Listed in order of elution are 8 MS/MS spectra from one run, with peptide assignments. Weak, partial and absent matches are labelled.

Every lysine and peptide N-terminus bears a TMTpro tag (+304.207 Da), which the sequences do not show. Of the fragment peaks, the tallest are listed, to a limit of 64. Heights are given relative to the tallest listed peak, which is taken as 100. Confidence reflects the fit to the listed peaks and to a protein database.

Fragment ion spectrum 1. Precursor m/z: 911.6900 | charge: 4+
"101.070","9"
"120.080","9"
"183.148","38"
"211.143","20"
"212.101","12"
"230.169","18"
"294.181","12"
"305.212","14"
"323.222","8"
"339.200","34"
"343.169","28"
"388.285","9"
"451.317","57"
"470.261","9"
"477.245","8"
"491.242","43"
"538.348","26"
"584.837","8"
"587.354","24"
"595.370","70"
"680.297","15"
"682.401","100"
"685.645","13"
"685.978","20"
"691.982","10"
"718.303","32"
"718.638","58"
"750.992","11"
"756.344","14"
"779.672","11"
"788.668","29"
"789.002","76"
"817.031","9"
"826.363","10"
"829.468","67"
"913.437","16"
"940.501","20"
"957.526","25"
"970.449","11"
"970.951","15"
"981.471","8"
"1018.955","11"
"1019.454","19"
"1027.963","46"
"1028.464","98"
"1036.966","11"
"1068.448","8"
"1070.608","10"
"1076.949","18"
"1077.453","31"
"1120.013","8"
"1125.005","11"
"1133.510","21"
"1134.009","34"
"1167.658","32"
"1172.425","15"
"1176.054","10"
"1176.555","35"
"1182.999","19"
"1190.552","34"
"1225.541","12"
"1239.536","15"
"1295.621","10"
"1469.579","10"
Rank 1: GRS[+79.9663]PAQPADREEEDDDPNLPIQFSGSK
ID confidence: high
Formula: C139[13C]14H242N39[15N]4O57P
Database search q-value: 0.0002
Peak annotations:
- 101.070: immonium Q
- 120.080: immonium F
- 183.148: LP-CO internal
- 211.143: LP internal
- 212.101: PN internal
- 294.181: b3-H3PO4 2+
- 305.212: whole tag
- 339.200: PIQ internal
- 343.169: b3 2+
- 451.317: y1
- 470.261: y6-H2O 2+
- 491.242: b6 2+
- 538.348: y2
- 587.354: b3-H3PO4
- 595.370: y3
- 682.401: y4
- 718.303: b16 3+
- 718.638: b16 3+ iso1
- 788.668: b18 3+
- 789.002: b18 3+ iso1
- 826.363: b19 3+
- 829.468: y5
- 940.501: y6-NH3
- 957.526: y6
- 970.449: b15-H3PO4 2+
- 970.951: b15-H3PO4 2+ iso1
- 981.471: b6
- 1027.963: b16-H3PO4 2+
- 1028.464: b16-H3PO4 2+ iso1
- 1070.608: y7
- 1076.949: b16 2+
- 1077.453: b16 2+ iso1
- 1133.510: b18-H3PO4 2+
- 1134.009: b18-H3PO4 2+ iso1
- 1167.658: y8

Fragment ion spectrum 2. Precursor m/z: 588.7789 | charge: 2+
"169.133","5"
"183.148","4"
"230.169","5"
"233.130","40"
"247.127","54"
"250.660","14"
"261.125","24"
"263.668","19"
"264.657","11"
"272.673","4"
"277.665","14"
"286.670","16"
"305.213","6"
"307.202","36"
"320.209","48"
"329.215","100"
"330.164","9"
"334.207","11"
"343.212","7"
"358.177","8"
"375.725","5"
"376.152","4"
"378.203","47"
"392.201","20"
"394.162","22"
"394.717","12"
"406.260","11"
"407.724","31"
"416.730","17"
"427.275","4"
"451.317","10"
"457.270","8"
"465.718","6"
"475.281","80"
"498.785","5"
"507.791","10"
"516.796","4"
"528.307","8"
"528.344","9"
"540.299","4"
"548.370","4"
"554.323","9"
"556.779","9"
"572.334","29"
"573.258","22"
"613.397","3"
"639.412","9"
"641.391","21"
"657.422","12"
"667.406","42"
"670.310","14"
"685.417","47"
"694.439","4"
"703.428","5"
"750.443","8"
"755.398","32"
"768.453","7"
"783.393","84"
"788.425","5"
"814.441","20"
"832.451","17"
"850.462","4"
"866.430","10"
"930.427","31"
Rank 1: TS[+79.9663]PLM[+15.9949]LD
ID confidence: very high
Formula: C41[13C]7H83N8[15N]2O19PS
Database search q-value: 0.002
Peak annotations:
- 247.127: y2
- 305.213: whole tag
- 330.164: y3-CH4SO
- 358.177: PLM[+15.9949] internal
- 376.152: y3-H2O
- 394.162: y3
- 406.260: b1
- 475.281: b2-H3PO4
- 540.299: y5-CH4SO
- 556.779: precursor-CH4SO 2+
- 572.334: b3-H3PO4
- 573.258: b2
- 670.310: b3
- 685.417: b4-H3PO4
- 755.398: a4
- 783.393: b4
- 832.451: b5-H3PO4
- 866.430: b5-CH4SO
- 930.427: b5

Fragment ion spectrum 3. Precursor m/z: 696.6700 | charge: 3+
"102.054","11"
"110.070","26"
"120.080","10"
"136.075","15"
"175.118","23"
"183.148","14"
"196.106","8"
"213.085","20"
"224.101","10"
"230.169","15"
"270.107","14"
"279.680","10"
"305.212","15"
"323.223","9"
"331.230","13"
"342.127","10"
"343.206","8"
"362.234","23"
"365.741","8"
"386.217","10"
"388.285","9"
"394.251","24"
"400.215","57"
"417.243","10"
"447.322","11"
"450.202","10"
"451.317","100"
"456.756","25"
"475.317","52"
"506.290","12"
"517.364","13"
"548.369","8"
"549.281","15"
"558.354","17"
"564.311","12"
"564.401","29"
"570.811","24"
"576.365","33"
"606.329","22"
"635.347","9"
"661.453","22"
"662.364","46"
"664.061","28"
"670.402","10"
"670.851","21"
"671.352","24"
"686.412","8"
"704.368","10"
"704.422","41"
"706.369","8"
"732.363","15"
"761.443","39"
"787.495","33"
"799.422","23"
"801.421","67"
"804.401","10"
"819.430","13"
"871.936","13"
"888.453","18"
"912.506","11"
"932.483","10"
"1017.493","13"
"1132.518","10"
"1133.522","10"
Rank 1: GITQGPDESPS[+79.9663]AFLER
ID confidence: moderate
Lower-ranked matches: GITQGPDES[+79.9663]PSAFLER (very low)
Too few site-determining ions to place the modification firmly.
Peak annotations under the best match:
- 102.054: immonium E
- 120.080: immonium F
- 175.118: y1
- 270.107: GPD internal
- 305.212: whole tag
- 342.127: PDE internal
- 362.234: b1
- 400.215: y3-NH3
- 417.243: y3
- 447.322: a2
- 450.202: y7 2+
- 475.317: b2
- 548.369: a3
- 558.354: b3-H2O
- 564.311: y4
- 576.365: b3
- 635.347: y5
- 686.412: b4-H2O
- 704.368: y6-H3PO4
- 704.422: b4
- 761.443: b5
- 801.421: y7-H3PO4
- 888.453: y8-H3PO4
- 1017.493: y9-H3PO4
- 1132.518: y10-H3PO4
- 1133.522: y10-H3PO4 iso1

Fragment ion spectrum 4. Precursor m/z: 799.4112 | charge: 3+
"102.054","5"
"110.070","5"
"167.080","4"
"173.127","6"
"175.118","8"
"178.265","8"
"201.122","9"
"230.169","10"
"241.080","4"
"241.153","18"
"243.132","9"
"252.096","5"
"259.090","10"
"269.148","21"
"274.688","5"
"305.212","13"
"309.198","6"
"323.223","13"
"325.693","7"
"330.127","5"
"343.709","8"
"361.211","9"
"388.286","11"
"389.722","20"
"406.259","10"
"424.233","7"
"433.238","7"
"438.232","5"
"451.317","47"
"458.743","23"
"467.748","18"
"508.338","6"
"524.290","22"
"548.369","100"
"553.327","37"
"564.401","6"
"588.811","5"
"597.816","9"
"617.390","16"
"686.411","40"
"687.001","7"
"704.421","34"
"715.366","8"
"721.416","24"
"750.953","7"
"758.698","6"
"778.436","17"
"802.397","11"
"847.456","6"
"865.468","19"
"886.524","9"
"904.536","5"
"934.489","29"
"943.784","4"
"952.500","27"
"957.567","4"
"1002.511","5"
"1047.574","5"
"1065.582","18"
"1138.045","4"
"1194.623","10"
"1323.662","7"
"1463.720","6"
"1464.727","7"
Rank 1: TFPAGSSLEEASLSS[+79.9663]PK
ID confidence: very high
Formula: C90[13C]14H169N20[15N]4O37P
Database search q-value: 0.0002
Peak annotations:
- 102.054: immonium E
- 173.127: SL-CO internal
- 201.122: SL internal
- 241.080: EE-H2O internal
- 243.132: LE internal
- 259.090: EE internal
- 274.688: y2 2+
- 305.212: whole tag
- 309.198: y3-H3PO4 2+
- 330.127: EEA internal
- 406.259: b1
- 451.317: y1
- 548.369: y2
- 553.327: b2
- 617.390: y3-H3PO4
- 704.421: y4-H3PO4
- 715.366: y3
- 721.416: b4
- 778.436: b5
- 802.397: y4
- 847.456: b6-H2O
- 865.468: b6
- 904.536: y6-H3PO4
- 934.489: b7-H2O
- 952.500: b7
- 1002.511: y6
- 1047.574: b8-H2O
- 1065.582: b8
- 1194.623: b9
- 1323.662: b10
- 1463.720: b12-H2O
- 1464.727: b12-H2O iso1

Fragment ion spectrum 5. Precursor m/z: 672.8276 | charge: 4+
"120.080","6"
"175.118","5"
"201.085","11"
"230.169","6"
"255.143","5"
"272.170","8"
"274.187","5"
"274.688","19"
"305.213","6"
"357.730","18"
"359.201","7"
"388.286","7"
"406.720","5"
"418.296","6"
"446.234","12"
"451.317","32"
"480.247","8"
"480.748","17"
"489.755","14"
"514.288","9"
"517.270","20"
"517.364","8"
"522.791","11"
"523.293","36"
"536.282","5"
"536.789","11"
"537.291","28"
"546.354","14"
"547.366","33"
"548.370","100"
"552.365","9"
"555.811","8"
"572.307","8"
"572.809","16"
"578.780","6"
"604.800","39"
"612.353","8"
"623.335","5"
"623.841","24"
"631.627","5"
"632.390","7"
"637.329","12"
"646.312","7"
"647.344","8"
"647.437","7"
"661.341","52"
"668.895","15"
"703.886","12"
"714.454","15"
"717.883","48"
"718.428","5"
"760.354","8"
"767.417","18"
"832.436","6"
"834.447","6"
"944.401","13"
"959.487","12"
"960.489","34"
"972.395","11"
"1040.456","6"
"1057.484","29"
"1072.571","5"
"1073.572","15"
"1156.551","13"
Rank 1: GRLT[+79.9663]PSPDIIVLS[+79.9663]DNEASSPR
ID confidence: high
Formula: C102[13C]7H185N29[15N]2O43P2
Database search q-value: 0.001
Peak annotations:
- 175.118: y1
- 255.143: y2-NH3
- 272.170: y2
- 305.213: whole tag
- 357.730: b4-H3PO4 2+
- 359.201: y3
- 406.720: b4 2+
- 446.234: y4
- 489.755: b6-H2O 2+
- 517.270: y5
- 555.811: b8-H3PO4 2+
- 578.780: y11-H3PO4 2+
- 604.800: b8 2+
- 612.353: b9-H3PO4 2+
- 623.335: PSPDII internal
- 646.312: y6
- 661.341: b9 2+
- 668.895: b10-H3PO4 2+
- 714.454: b4-H3PO4
- 717.883: b10 2+
- 718.428: b11-H3PO4 2+
- 760.354: y7
- 767.417: b11 2+
- 944.401: y9-H3PO4
- 1057.484: y10-H3PO4
- 1156.551: y11-H3PO4

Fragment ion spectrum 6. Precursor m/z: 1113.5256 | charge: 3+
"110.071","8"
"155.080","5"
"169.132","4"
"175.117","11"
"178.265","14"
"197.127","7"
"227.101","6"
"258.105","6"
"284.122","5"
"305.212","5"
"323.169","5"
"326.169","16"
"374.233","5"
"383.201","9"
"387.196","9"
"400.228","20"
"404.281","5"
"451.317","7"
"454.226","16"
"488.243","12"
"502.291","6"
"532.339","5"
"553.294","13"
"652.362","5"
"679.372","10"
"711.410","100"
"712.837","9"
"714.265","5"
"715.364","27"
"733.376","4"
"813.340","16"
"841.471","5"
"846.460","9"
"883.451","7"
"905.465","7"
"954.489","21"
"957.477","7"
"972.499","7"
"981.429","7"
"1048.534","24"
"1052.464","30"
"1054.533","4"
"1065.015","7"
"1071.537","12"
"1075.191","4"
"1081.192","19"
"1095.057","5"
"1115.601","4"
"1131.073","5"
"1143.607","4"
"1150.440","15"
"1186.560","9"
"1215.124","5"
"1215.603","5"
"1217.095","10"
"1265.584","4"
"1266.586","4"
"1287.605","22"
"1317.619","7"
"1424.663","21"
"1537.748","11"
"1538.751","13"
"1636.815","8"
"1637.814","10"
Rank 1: S[+79.9663]QSGS[+79.9663]PAAPVEQVVIHTDTSGDPTLPQR
ID confidence: moderate
Lower-ranked matches: SQS[+79.9663]GS[+79.9663]PAAPVEQVVIHTDTSGDPTLPQR (very low); S[+79.9663]QS[+79.9663]GSPAAPVEQVVIHTDTSGDPTLPQR (very low)
Too few site-determining ions to place the modification firmly.
Peak annotations under the best match:
- 110.071: immonium H
- 169.132: PV-CO internal
- 175.117: y1
- 197.127: PV internal
- 258.105: EQ internal
- 305.212: whole tag
- 326.169: PVE internal
- 383.201: y3-NH3
- 400.228: y3
- 454.226: PVEQ internal
- 502.291: b2-H3PO4
- 553.294: PVEQV internal
- 652.362: PVEQVV internal
- 711.410: y6
- 712.837: y13 2+
- 813.340: b5-H3PO4
- 883.451: y8
- 981.429: b7-H3PO4
- 1052.464: b8-H3PO4
- 1071.537: y10
- 1095.057: y20 2+
- 1150.440: b8
- 1186.560: y11
- 1265.584: b22-H3PO4 2+
- 1287.605: y12
- 1317.619: y25-H2O 2+
- 1424.663: y13
- 1537.748: y14
- 1538.751: y14 iso1
- 1636.815: y15
- 1637.814: y15 iso1

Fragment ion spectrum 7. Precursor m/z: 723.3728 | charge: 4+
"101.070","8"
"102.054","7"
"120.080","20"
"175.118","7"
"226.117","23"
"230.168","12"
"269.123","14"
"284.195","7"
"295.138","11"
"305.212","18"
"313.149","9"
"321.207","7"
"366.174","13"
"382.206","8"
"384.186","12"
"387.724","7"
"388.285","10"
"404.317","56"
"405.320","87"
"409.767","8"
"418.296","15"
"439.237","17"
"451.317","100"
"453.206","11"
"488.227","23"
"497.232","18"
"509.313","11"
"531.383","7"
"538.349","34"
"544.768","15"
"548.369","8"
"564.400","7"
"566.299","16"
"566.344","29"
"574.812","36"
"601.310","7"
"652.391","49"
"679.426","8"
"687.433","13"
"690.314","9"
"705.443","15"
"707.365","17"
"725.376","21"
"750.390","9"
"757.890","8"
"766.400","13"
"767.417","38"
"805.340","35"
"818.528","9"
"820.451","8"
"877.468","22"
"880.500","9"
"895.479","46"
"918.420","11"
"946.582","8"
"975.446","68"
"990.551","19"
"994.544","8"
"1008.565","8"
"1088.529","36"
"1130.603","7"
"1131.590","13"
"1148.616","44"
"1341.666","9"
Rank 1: S[+79.9663]FADIGILASPQSAPGNLDNSK
ID confidence: high
Formula: C111[13C]14H203N28[15N]4O43P
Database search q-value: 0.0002
Peak annotations:
- 101.070: immonium Q
- 120.080: immonium F
- 226.117: PQ internal
- 269.123: PGN internal
- 284.195: IGI internal
- 295.138: SPQ-H2O internal
- 305.212: whole tag
- 313.149: SPQ internal
- 382.206: PGNL internal
- 384.186: ASPQ internal
- 451.317: y1
- 497.232: PGNLD internal
- 538.349: y2
- 566.299: y8-NH3 2+
- 574.812: y8 2+
- 652.391: y3
- 690.314: b3
- 707.365: b4-H3PO4
- 750.390: y4-NH3
- 757.890: y12-NH3 2+
- 766.400: y12 2+
- 767.417: y4
- 805.340: b4
- 820.451: b5-H3PO4
- 877.468: b6-H3PO4
- 880.500: y5
- 918.420: b5
- 975.446: b6
- 990.551: b7-H3PO4
- 994.544: y6
- 1088.529: b7
- 1130.603: y8-H2O
- 1131.590: y8-NH3
- 1148.616: y8
- 1341.666: b10-H2O

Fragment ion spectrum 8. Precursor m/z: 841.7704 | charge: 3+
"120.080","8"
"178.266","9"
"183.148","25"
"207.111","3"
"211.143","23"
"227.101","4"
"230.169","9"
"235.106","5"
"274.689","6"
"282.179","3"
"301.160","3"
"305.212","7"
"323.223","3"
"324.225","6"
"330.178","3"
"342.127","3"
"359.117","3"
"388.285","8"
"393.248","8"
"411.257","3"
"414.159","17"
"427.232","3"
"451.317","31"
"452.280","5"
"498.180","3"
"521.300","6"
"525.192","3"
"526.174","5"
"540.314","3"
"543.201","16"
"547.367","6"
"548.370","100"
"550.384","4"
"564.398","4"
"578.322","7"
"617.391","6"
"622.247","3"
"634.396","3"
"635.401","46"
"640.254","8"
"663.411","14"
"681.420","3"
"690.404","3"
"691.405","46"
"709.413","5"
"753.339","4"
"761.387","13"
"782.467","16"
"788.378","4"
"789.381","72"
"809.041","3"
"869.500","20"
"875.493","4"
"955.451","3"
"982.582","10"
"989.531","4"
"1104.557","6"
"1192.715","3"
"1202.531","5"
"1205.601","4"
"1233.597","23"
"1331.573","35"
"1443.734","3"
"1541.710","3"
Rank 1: FS[+79.9663]GLPSNDEPILSFSPK
ID confidence: very high
Formula: C100[13C]14H178N21[15N]4O36P
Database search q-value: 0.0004
Peak annotations:
- 120.080: immonium F
- 183.148: LP-CO internal
- 207.111: SF-CO internal
- 211.143: LP internal
- 227.101: EP internal
- 235.106: SF internal
- 274.689: y2 2+
- 305.212: whole tag
- 324.225: PIL internal
- 342.127: DEP internal
- 359.117: NDE internal
- 411.257: PILS internal
- 414.159: PSND internal
- 451.317: y1
- 452.280: b1
- 521.300: b2-H3PO4
- 543.201: PSNDE internal
- 548.370: y2
- 578.322: b3-H3PO4
- 617.391: y3-H2O
- 635.401: y3
- 640.254: PSNDEP internal
- 691.405: b4-H3PO4
- 761.387: a4
- 782.467: y4
- 789.381: b4
- 869.500: y5
- 875.493: b6-H3PO4
- 955.451: b6-H2O
- 982.582: y6
- 989.531: b7-H3PO4
- 1104.557: b8-H3PO4
- 1192.715: y8
- 1202.531: b8
- 1233.597: b9-H3PO4
- 1331.573: b9
- 1443.734: b11-H3PO4
- 1541.710: b11

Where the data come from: Recorded for this sample: fraction: 5. Digestion: trypsin. Fragmentation method: HCD.